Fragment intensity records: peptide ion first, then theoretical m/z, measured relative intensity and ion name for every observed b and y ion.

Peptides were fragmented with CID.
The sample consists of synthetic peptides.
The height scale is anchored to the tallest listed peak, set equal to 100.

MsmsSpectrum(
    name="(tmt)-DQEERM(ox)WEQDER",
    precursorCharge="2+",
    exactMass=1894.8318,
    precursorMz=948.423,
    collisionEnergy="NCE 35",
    mz=np.array([304.1616,345.1971,419.1885,473.2557,547.2471,583.2564,602.2983,647.7776,676.2897,731.3409,776.3282,796.8461,861.3674,862.3690,887.4420,1009.4044,1034.4774,1165.5055,1294.5481,1349.5994,1477.6580,1551.6493,1592.6848,1721.7274]),
    abundance=np.array([100,13,3,5,23,2,30,3,3,30,53,5,13,18,18,5,3,12,8,15,3,3,85,10]),
    assignment=["y2","b1","y3","b2","y4","y8^2","b3","y9^2","y5","b4","y11^2","b10^2","b11^2","y6","b5","y7","b6","y8","y9","b8","b9","y11","b10","b11"]
)

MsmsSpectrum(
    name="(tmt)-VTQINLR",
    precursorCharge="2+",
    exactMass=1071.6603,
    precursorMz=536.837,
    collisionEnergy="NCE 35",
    mz=np.array([175.1190,288.2030,329.2386,402.2459,430.2863,515.3300,558.3448,643.3886,671.4290,744.4363,785.4719,898.5559]),
    abundance=np.array([30,8,50,9,17,76,60,21,54,100,80,57]),
    assignment=["y1","y2","b1","y3","b2","y4","b3","y5","b4","y6","b5","b6"]
)

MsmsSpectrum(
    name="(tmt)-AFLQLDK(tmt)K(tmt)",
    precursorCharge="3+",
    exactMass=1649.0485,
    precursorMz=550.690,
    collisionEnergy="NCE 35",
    mz=np.array([188.6415,301.2073,367.2704,376.2757,424.7839,448.2757,481.3260,545.3552,561.3598,601.8973,637.8973,675.4315,689.4184,733.5336,802.5024,848.5605,917.5294,961.6447]),
    abundance=np.array([2,8,100,7,7,9,11,4,6,15,7,18,8,4,3,3,33,1]),
    assignment=["y1^2","b1","y2^2","y1","y3^2","b2","y4^2","y5^2","b3","y6^2","b7^2","y7^2","b4","y2","b5","y3","b6","y4"]
)